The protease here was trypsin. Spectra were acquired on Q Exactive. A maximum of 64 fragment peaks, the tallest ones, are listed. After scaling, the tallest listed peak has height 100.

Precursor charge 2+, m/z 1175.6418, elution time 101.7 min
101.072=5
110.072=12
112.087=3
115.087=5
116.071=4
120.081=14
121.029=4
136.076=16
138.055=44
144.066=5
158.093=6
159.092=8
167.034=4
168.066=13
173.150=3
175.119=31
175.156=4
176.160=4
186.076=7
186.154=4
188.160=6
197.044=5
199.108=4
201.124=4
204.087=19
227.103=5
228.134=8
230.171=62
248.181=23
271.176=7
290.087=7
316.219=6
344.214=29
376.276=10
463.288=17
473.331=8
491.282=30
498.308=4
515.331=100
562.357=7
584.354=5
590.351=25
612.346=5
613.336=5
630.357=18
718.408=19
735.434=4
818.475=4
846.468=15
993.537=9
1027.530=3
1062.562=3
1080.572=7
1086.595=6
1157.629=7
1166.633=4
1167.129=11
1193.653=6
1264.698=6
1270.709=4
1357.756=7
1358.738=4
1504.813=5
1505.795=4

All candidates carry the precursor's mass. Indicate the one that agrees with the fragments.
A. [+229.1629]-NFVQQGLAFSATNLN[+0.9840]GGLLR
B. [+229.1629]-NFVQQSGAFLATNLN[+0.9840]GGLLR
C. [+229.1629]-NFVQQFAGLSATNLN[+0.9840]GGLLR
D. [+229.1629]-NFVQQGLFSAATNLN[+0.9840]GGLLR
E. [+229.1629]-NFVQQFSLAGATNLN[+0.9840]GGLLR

Candidate E: [+229.1629]-NFVQQFSLAGATNLN[+0.9840]GGLLR. The number of matched b and y ions is 9 for A, 9 for B, 11 for C, 9 for D and 17 for E.

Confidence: firm, 99%
Fragment assignments: 515.331 is y5 | 230.171 is tag ion | 175.119 is y1 | 491.282 is b2 | 344.214 is b1 | 590.351 is b3 | 718.408 is b4 | 630.357 is y6 | 463.288 is a2 | 846.468 is b5 | 120.081 is F immonium | 1167.129 is parent-NH3²⁺ | 993.537 is b6 | 228.134 is int VQ | 1357.756 is y14 | 271.176 is y2-NH3 | 1080.572 is b7 | 1157.629 is y12 | 562.357 is a3 | 1086.595 is y11 | 158.093 is y1-NH3 | 316.219 is a1 | 1264.698 is b9 | 1193.653 is b8 | 101.072 is Q immonium | 613.336 is y6-NH3 | 1504.813 is y15 | 1270.709 is y13 | 818.475 is a5 | 201.124 is int SL | 1166.633 is parent-H2O²⁺ | 498.308 is y5-NH3 | 112.087 is R-NH3 immonium | 1062.562 is b7-H2O